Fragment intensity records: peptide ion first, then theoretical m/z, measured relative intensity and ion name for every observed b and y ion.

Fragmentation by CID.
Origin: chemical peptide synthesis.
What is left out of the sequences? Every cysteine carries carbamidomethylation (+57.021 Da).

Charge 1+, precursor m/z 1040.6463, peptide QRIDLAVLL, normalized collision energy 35
912.588,4 <y8>
909.552,95 <b8>
796.468,45 <b7>
697.399,18 <b6>
643.403,1 <y6>
626.362,19 <b5>
513.278,100 <b4>
415.292,5 <y4>
398.251,5 <b3>

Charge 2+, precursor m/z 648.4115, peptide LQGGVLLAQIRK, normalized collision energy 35
1182.732,1 <y11>
1149.710,10 <b11>
1054.673,100 <y10>
997.652,14 <y9>
993.609,5 <b10>
940.630,15 <y8>
880.525,5 <b9>
841.562,92 <y7>
752.466,6 <b8>
728.478,69 <y6>
681.429,8 <b7>
615.394,77 <y5>
591.870,36 <y11(2+)>
575.359,12 <b11(2+)>
568.345,8 <b6>
544.357,33 <y4>
527.840,84 <y10(2+)>
499.329,5 <y9(2+)>
455.261,9 <b5>
421.285,2 <y7(2+)>
416.298,18 <y3>
364.742,2 <y6(2+)>
356.193,3 <b4>
303.214,10 <y2>
299.171,10 <b3>
242.150,21 <b2>

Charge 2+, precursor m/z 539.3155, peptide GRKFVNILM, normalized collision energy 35
1020.602,1 <y8>
928.573,5 <b8>
864.501,1 <y7>
815.489,32 <b7>
736.406,1 <y6>
702.405,18 <b6>
589.338,4 <y5>
588.362,15 <b5>
510.805,12 <y8(2+)>
490.269,3 <y4>
489.293,4 <b4>
464.790,100 <b8(2+)>
432.754,1 <y7(2+)>
408.248,43 <b7(2+)>
376.226,2 <y3>
351.706,4 <b6(2+)>
342.225,3 <b3>
294.684,1 <b5(2+)>
263.142,11 <y2>
245.150,1 <b4(2+)>
214.130,5 <b2>

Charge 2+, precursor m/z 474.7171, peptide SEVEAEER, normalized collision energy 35
861.395,1 <y7>
774.315,46 <b7>
732.352,100 <y6>
645.273,8 <b6>
633.284,62 <y5>
516.230,9 <b5>
504.241,26 <y4>
445.193,29 <b4>
433.204,21 <y3>
431.201,14 <y7(2+)>
366.680,15 <y6(2+)>
317.146,4 <y5(2+)>
316.150,22 <b3>
304.162,9 <y2>
252.624,1 <y4(2+)>
217.082,55 <b2>
175.119,48 <y1>

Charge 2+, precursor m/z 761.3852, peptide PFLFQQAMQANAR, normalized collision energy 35
1424.710,3 <y12>
1347.651,8 <b12>
1277.642,49 <y11>
1276.614,9 <b11>
1164.558,90 <y10>
1162.571,20 <b10>
1091.534,25 <b9>
1017.489,100 <y9>
963.476,24 <b8>
889.431,100 <y8>
832.435,34 <b7>
712.859,8 <y12(2+)>
690.335,87 <y6>
639.325,14 <y11(2+)>
633.340,36 <b5>
582.783,7 <y10(2+)>
559.295,58 <y5>
509.248,3 <y9(2+)>
505.281,25 <b4>
445.219,1 <y8(2+)>
431.236,46 <y4>
381.190,1 <y7(2+)>
360.199,23 <y3>
358.213,39 <b3>
345.671,1 <y6(2+)>
246.156,10 <y2>
245.128,32 <b2>

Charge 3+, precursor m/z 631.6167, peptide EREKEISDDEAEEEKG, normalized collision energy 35
1302.581,5 <b11>
1231.544,1 <b10>
1221.512,2 <y11>
1108.428,35 <y10>
1102.501,6 <b9>
1021.396,24 <y9>
987.474,7 <b8>
909.405,3 <b15(2+)>
906.369,47 <y8>
882.400,6 <y15(2+)>
872.447,12 <b7>
845.358,97 <b14(2+)>
804.350,8 <y14(2+)>
791.342,27 <y7>
785.415,22 <b6>
780.837,100 <b13(2+)>
739.828,9 <y13(2+)>
716.315,52 <b12(2+)>
672.331,20 <b5>
662.299,34 <y6>
651.794,25 <b11(2+)>
616.276,29 <b10(2+)>
611.260,18 <y11(2+)>
591.262,66 <y5>
551.754,60 <b9(2+)>
543.289,36 <b4>
494.241,63 <b8(2+)>
462.219,28 <y4>
453.688,8 <y8(2+)>
436.727,20 <b7(2+)>
415.194,7 <b3>
396.175,3 <y7(2+)>
393.211,13 <b6(2+)>
336.669,15 <b5(2+)>
333.177,23 <y3>
296.135,3 <y5(2+)>
286.151,5 <b2>
272.148,3 <b4(2+)>
231.613,1 <y4(2+)>
208.100,1 <b3(2+)>
204.134,11 <y2>

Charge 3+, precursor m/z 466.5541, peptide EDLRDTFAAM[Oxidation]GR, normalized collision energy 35
1019.479,1 <b9>
948.442,1 <b8>
884.393,1 <y8>
877.405,3 <b7>
769.366,1 <y7>
730.337,3 <b6>
668.318,12 <y6>
634.806,1 <y11(2+)>
629.289,1 <b5>
612.272,2 <b11(2+)>
583.761,4 <b10(2+)>
577.293,29 <y10(2+)>
521.250,100 <y5>
514.262,1 <b4>
510.243,5 <b9(2+)>
474.725,5 <b8(2+)>
450.213,63 <y4>
442.700,3 <y8(2+)>
439.206,20 <b7(2+)>
385.187,8 <y7(2+)>
379.176,31 <y3>
365.672,3 <b6(2+)>
358.161,1 <b3>
334.663,25 <y6(2+)>
315.148,3 <b5(2+)>
261.129,38 <y5(2+)>
245.077,1 <b2>
232.140,10 <y2>
225.610,13 <y4(2+)>
190.092,1 <y3(2+)>
175.119,3 <y1>

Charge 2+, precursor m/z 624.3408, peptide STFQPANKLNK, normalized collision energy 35
1101.569,7 <b10>
1059.595,3 <y9>
987.526,7 <b9>
912.526,4 <y8>
874.442,1 <b8>
784.468,100 <y7>
746.347,1 <b7>
687.415,3 <y6>
632.304,1 <b6>
616.378,5 <y5>
580.825,4 <y10(2+)>
561.267,1 <b5>
551.288,2 <b10(2+)>
530.301,20 <y9(2+)>
502.335,13 <y4>
464.214,6 <b4>
456.767,1 <y8(2+)>
392.737,3 <y7(2+)>
374.240,3 <y3>
344.211,1 <y6(2+)>
336.155,3 <b3>
261.156,4 <y2>
189.087,1 <b2>

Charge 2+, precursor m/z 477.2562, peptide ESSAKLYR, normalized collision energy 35
824.462,14 <y7>
779.393,14 <b7>
737.430,28 <y6>
650.398,38 <y5>
616.330,13 <b6>
579.361,53 <y4>
503.246,11 <b5>
451.266,100 <y3>
412.735,88 <y7(2+)>
390.200,10 <b7(2+)>
375.151,9 <b4>
369.219,46 <y6(2+)>
338.182,42 <y2>
325.703,5 <y5(2+)>
308.669,1 <b6(2+)>
304.114,6 <b3>
290.184,14 <y4(2+)>
252.127,2 <b5(2+)>
217.082,5 <b2>
175.119,26 <y1>

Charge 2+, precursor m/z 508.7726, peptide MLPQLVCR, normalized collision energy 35
885.497,1 <y7>
842.426,1 <b7>
772.413,17 <y6>
682.396,2 <b6>
675.361,2 <y5>
583.327,2 <b5>
547.302,2 <y4>
470.243,2 <b4>
443.252,3 <y7(2+)>
434.218,3 <y3>
386.710,100 <y6(2+)>
342.185,1 <b3>
338.184,1 <y5(2+)>
335.150,2 <y2>
274.155,1 <y4(2+)>
245.132,4 <b2>
175.119,1 <y1>